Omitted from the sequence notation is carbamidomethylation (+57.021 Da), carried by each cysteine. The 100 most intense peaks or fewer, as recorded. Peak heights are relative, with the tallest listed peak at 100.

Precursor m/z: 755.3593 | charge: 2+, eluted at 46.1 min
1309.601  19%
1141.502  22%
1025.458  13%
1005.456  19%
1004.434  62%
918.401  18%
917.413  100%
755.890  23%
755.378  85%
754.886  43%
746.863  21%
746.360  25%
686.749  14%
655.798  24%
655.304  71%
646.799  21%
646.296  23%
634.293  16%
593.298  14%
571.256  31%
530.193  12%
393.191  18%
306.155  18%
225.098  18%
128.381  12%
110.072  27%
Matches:
1. VTPAHSPADAEMGAR	good, 90%
Error: -0.1 ppm
Bonds covered: 5 of 14
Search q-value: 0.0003
Protein: Valine--tRNA ligase, mitochondrial (VARS2, Q5ST30)
Protein positions: 393-407
Protein's organism: Homo sapiens
Neutral mass: 1508.704 Da
Residues whose order the peaks leave open: V1-T2, P3-A4, P7-D9, A10-R15
Labelled peaks:
  110.072 immonium H
  225.098 int HS
  306.155 int PAH
  571.256 y11++
  593.298 b6
  634.293 y6
  646.296 y13-H2O++
  646.799 y13-H2O++ iso1
  655.304 y13++
  746.360 precursor-H2O++
  746.863 precursor-H2O++ iso1
  917.413 y9
  1004.434 y10
  1141.502 y11
  1309.601 y13

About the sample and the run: Organisms in this study: Homo sapiens and Mus musculus. Protease used: trypsin. Which instrument? Q Exactive.